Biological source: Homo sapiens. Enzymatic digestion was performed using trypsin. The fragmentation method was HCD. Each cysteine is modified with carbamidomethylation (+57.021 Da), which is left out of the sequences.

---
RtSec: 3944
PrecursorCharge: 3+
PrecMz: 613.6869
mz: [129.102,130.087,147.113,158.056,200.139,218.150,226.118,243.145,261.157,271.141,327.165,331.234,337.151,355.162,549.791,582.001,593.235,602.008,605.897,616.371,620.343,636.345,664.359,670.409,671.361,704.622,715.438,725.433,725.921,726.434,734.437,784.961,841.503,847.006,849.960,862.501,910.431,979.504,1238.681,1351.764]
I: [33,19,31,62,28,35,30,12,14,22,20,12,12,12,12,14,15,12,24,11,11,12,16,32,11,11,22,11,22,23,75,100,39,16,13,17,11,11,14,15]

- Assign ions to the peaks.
  147.113 = y1 +K; 218.150 = y2 +A; 331.234 = y3 +L; 670.409 = y11++; 734.437 = y12++ +Q; 784.961 = y13++ +T; 841.503 = y14++ +L; 158.056 = b1 +[+43.0058]-N; 271.141 = b2 +L; 129.102 = y1-H2O; 130.087 = y1-NH3; 200.139 = y2-H2O; 725.433 = y12-H2O++; 725.921 = y12-NH3++; 355.162 = b3-NH3; 243.145 = a2

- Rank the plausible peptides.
  * [+43.0058]-NLTQEQLIRQQLLAK - 99%

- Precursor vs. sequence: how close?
  Calculation gives m/z 613.6864, hence an error of +0.8 ppm.

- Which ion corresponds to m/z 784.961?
  The ion at m/z 784.961 is y13++, corresponding to the last 13 residues (TQEQLIRQQLLAK), charge 2+.

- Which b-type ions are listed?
  b1 and b2.